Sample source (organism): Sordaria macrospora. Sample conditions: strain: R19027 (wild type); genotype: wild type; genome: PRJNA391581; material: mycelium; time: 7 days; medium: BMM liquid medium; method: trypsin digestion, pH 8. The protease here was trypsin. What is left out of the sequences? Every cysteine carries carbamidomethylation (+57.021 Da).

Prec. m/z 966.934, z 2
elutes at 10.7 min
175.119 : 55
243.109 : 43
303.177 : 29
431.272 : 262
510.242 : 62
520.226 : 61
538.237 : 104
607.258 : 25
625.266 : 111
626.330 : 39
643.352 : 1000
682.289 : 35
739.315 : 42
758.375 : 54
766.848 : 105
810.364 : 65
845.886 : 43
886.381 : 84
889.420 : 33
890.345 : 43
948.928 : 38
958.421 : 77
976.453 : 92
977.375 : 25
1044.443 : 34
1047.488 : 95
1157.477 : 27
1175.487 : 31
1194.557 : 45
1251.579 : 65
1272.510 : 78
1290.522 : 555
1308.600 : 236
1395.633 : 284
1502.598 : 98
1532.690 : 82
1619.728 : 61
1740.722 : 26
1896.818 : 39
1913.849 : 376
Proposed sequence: GGQASHSGGFASMDPDKQR
Estimated confidence: very strong, 99%
PTMs: none; Share of listed intensity explained: 88%; Cleavages seen: 15 of 18; Organism: Sordaria macrospora
Fragment assignments:
- 175.119: y1
- 303.177: y2
- 431.272: y3
- 643.352: y5
- 758.375: y6
- 889.420: y7
- 976.453: y8
- 1047.488: y9
- 1194.557: y10
- 1251.579: y11
- 1308.600: y12
- 1395.633: y13
- 1532.690: y14
- 766.848: y14²⁺
- 1619.728: y15
- 810.364: y15²⁺
- 845.886: y16²⁺
- 243.109: b3
- 538.237: b6
- 625.266: b7
- 682.289: b8
- 739.315: b9
- 886.381: b10
- 1044.443: b12
- 1175.487: b13
- 1290.522: b14
- 1502.598: b16
- 626.330: y5-NH3
- 520.226: b6-H2O
- 607.258: b7-H2O
- 1157.477: b13-H2O
- 1272.510: b14-H2O
- 510.242: a6
- 958.421: precursor-NH3²⁺